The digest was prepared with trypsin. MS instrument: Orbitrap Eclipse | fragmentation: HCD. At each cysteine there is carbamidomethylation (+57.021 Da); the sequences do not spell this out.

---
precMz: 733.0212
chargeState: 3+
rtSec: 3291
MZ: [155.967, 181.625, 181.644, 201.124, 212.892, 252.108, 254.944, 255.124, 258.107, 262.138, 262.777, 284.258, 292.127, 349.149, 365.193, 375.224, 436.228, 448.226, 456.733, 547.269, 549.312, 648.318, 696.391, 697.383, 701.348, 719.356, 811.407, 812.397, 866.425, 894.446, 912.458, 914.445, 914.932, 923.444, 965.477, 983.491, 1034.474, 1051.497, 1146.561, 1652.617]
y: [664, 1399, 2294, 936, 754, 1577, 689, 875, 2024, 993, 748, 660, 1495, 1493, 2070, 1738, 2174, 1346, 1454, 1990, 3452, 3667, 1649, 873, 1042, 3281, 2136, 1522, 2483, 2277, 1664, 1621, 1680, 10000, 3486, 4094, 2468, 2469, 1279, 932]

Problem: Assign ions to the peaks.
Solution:
262.138 → y2
375.224 → y3
547.269 → y5
648.318 → y6
719.356 → y7
866.425 → y8
923.444 → y9
1051.497 → y10
252.108 → b2
365.193 → b3
436.228 → b4
549.312 → b5
696.391 → b6
811.407 → b7
912.458 → b8
456.733 → b8++
983.491 → b9
1146.561 → b10
701.348 → y7-H2O
1034.474 → y10-NH3
894.446 → b8-H2O
448.226 → b8-NH3++
965.477 → b9-H2O
292.127 → internal-YQ
349.149 → internal-YQG

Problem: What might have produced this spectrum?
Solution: NHIALFDTAYQGFATGDLDK, probability 0.99

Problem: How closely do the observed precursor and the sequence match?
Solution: Theory gives m/z 733.0235; the error is then -3.2 ppm.

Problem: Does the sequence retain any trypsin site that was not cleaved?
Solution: There are none.

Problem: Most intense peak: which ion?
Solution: m/z 923.444 is labelled y9, which refers to the last 9 residues (GFATGDLDK), charge 1+.